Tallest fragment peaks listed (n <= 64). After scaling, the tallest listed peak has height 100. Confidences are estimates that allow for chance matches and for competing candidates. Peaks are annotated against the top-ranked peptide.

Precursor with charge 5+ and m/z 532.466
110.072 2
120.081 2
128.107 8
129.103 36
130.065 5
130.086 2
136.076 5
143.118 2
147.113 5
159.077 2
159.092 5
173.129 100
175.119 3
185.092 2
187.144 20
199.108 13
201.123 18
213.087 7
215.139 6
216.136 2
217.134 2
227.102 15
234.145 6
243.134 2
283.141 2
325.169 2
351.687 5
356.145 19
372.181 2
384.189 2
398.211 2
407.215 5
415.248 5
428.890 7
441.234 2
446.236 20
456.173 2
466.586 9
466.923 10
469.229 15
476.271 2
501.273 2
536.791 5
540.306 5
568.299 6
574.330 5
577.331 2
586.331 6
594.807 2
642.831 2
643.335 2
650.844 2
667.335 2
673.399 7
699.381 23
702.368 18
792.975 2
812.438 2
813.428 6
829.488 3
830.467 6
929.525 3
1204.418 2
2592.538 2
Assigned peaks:
175.119 → y1 +R
446.236 → y4 +PSS
574.330 → y5 +K
673.399 → y6 +V
829.488 → y8 +GV
415.248 → y8^2+
501.273 → y10^2+ +GD
536.791 → y11^2+ +A
642.831 → y13^2+ +PD
428.890 → y13^3+
215.139 → b2 +TL
187.144 → a2
159.092 → imm W
643.335 → y13^2+ M+1
Likeliest peptide: TLEDNSEKWAVTPDAGDGVVKPSSR (90%)
Mods: none | Molecular formula: C113H180N32O42 | Matched intensity: 18% | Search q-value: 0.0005 | Source protein: DNA repair protein RAD52 homolog (RAD52, P43351) | Position in protein: 324-348 | Species: Homo sapiens | Measured neutral mass: 2657.294 Da
Another precursor seems to contribute: TVPEELVKPEELSK [z=3] - y1 147.113, b2 201.123, y2 234.145, y4 476.271, y6 702.368, y7 830.467, y8 929.525

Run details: Organism(s): Homo sapiens. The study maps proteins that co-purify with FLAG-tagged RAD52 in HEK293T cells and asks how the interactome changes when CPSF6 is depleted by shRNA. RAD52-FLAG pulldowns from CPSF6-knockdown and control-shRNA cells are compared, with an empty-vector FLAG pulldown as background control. Conditions of this sample: strain: HEK293T; material: cells; treatment: RAD52-FLAG bait; extract: anti-FLAG immunoprecipitation. Proteins were digested with trypsin. Mass spectrometer Q Exactive, fragmentation HCD.